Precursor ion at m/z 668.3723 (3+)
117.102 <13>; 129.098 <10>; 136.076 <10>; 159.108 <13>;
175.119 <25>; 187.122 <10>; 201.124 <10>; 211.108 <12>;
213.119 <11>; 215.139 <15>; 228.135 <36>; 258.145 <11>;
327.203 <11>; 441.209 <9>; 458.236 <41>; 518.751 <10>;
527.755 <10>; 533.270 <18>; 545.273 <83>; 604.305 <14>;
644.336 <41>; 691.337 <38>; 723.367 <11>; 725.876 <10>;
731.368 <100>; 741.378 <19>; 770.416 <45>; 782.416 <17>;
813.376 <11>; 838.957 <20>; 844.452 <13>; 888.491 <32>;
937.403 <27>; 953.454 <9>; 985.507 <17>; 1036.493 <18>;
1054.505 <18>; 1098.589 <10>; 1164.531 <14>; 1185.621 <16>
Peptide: VQVLLGAHSLSQPEPSK[Carbamidomethyl]R
Est. probability: 0.55
Close rivals: VQVLLGAHSLSQPE[Carbamidomethyl]PSKR (0.15)
The doubt is over which residue is modified.
Precursor neutral mass: 2002.095 Da
Labelled peaks under the best match: 175.119 y1 | 770.416 y6 | 985.507 y8 | 1098.589 y9 | 1185.621 y10 | 725.876 y13(2+) | 782.416 y14(2+) | 838.957 y15(2+) | 888.491 y16(2+) | 228.135 b2 | 327.203 b3 | 211.108 b2-NH3

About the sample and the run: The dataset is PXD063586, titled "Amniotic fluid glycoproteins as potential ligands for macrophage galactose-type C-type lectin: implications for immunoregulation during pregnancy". The material is from Homo sapiens. Sample details: material: amniotic fluid. The protease used was trypsin. These spectra were measured on Orbitrap Exploris 480.